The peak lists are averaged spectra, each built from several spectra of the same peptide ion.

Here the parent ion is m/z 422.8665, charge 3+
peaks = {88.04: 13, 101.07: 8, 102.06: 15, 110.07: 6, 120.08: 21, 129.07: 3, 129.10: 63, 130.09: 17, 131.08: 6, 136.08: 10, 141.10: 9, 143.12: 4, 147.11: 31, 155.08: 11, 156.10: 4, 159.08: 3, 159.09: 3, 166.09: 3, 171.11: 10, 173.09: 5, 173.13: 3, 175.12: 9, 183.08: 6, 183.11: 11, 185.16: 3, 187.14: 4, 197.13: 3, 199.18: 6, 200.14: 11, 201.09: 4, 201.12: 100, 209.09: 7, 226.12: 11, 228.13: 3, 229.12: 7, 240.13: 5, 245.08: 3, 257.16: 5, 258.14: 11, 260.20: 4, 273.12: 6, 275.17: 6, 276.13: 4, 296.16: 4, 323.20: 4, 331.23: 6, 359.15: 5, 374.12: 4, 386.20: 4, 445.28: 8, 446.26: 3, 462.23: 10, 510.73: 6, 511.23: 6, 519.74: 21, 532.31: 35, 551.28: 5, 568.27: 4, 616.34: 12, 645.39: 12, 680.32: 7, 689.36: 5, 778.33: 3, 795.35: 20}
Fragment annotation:
a2: 201.12
y1-H2O: 129.10
y1: 147.11
imm. F: 120.08
y8^2: 519.74
y6: 795.35
y1-NH3: 130.09
imm. E: 102.06
a1: 88.04
y2-NH3: 258.14
y7^2: 462.23
imm. Q: 101.07
b2: 229.12
y5: 680.32
y2: 275.17
y8-NH3^2: 511.23
y8-H2O^2: 510.73
y4: 551.28
DKD internal: 359.15
y2-H2O: 257.16
FQ internal: 276.13
DEE internal: 374.12
y6-NH3: 778.33
DE internal: 245.08
First choice: DLDKDEEFQK
Match confidence: 0.99
PTMs: none
From protein: Anaerobic C4-dicarboxylate transporter DcuB (dcuB, P0ABN9)
Taxon: Escherichia coli

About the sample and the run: The sample under study is from Escherichia coli. Fragmentation = HCD.